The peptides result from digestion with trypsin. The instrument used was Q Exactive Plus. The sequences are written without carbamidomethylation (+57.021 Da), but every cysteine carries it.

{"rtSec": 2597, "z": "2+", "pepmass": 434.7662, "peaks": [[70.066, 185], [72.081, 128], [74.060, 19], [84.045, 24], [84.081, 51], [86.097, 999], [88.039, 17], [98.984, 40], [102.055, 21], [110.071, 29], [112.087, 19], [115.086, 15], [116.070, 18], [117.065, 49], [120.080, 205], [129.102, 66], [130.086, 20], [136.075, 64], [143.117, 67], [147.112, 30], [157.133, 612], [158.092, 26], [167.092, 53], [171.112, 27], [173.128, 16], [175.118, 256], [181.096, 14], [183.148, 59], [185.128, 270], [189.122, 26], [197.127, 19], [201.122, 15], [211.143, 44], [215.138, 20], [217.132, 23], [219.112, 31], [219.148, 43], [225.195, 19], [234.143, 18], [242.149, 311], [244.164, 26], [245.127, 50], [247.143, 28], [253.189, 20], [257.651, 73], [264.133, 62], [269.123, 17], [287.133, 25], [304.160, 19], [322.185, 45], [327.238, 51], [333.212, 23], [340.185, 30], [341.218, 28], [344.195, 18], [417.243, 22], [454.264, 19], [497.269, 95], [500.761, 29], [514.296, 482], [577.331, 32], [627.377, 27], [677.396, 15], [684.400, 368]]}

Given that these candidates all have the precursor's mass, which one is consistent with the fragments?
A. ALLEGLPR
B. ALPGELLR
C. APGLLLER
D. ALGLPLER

It is D, ALGLPLER. b and y ions matched: 3 for A, 3 for B, 3 for C and 9 for D.

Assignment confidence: 0.99
Peak identities: y1 175.118; y2 304.160; y3 417.243; y4 514.296; y4 2+ 257.651; y5 627.377; y6 684.400; b2 185.128; b3 242.149; y1-NH3 158.092; y2-NH3 287.133; y4-NH3 497.269; a2 157.133; internal LG-CO 143.117; internal LG 171.112; internal LP-CO 183.148; internal LP 211.143; internal PLE 340.185; Imm-P 70.066; Imm-E-H2O 84.045; Imm-L/I 86.097; Imm-E 102.055; Imm-R-NH3 112.087